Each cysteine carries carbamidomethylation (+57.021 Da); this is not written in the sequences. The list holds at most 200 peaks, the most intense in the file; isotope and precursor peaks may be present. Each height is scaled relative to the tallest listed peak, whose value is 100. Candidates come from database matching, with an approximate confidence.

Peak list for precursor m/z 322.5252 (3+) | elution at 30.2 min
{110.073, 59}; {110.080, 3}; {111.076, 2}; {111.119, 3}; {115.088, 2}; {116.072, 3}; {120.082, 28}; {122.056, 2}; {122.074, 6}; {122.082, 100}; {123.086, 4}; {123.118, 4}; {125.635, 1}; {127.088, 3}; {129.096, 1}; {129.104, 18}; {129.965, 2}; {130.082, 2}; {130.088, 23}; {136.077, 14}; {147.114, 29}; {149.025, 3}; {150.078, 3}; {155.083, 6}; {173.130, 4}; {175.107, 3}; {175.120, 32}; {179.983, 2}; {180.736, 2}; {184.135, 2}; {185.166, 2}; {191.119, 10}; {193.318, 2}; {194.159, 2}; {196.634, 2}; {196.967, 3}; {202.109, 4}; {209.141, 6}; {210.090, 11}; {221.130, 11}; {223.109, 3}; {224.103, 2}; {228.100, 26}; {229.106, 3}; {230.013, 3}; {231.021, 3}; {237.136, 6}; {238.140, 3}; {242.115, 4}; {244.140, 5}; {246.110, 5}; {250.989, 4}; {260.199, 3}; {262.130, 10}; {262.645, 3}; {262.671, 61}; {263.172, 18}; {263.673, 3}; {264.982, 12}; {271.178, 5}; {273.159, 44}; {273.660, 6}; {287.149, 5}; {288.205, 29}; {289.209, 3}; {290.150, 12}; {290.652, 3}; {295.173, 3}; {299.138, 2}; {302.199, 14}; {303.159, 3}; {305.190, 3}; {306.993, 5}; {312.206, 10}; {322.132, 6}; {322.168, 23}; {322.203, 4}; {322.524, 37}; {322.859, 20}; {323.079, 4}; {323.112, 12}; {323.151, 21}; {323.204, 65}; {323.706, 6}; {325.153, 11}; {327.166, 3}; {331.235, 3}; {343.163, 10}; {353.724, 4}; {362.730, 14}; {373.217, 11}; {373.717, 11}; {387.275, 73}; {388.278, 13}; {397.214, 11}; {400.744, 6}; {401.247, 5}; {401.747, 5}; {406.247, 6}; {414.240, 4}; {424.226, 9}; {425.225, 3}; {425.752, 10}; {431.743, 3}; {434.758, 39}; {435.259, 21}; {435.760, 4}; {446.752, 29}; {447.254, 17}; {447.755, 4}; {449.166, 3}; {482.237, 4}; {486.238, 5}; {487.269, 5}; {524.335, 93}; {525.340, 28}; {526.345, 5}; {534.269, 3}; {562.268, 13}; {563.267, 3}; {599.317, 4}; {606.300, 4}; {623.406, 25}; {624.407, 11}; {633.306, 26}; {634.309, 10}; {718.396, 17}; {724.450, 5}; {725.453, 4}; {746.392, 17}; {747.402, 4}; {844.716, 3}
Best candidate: PGSTVHVLR [99%]
PTMs: none | Elemental formula: C42H72N14O12 | Theoretical neutral mass: 964.5454 Da | Bond coverage: 8 of 8 | Taxon: Homo sapiens
Interpreted peaks: y1 = 175.120; y2 = 288.205; y3 = 387.275; y4 = 524.335; y4^2+ = 262.671; y5 = 623.406; y5^2+ = 312.206; y6 = 724.450; y6^2+ = 362.730; y7^2+ = 406.247; y8^2+ = 434.758; b2 = 155.083; b3 = 242.115; b4 = 343.163; b6^2+ = 290.150; y2-NH3 = 271.178; y6-H2O^2+ = 353.724; y8-H2O^2+ = 425.752; b3-H2O = 224.103; b4-H2O = 325.153; b5-H2O = 424.226; a2 = 127.088; parent^3+ = 322.524; VH-CO internal = 209.141; GST-H2O internal = 228.100; VH internal = 237.136; GST internal = 246.110; H immonium = 110.073; H immonium isotope = 111.076; GST-H2O internal isotope = 229.106; y4^2+ isotope = 263.172; y4^2+ 2nd isotope = 263.673; y2 isotope = 289.209; b6^2+ isotope = 290.652; parent^3+ isotope = 322.859; y3 isotope = 388.278; b5-H2O isotope = 425.225; y8^2+ isotope = 435.259; y8^2+ 2nd isotope = 435.760; y4 isotope = 525.340; y4 2nd isotope = 526.345; y5 isotope = 624.407

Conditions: The origin of the sample is Homo sapiens. The experiment used HCD for fragmentation.